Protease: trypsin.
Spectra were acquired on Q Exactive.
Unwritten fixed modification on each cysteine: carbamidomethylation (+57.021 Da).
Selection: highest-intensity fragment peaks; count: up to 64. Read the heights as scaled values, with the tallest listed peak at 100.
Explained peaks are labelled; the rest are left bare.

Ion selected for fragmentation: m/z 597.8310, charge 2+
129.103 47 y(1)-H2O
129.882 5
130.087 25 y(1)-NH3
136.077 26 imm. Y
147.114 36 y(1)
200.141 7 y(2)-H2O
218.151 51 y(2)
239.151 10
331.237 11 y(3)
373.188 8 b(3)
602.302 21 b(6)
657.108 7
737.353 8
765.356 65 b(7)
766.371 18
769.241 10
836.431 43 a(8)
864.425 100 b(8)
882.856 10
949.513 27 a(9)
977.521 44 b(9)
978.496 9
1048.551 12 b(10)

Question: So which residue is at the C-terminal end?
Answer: Lysine, symbol K.

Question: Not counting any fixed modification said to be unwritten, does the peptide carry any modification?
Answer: No, none.

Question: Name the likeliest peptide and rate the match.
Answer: RTDAGTYVIAK, very high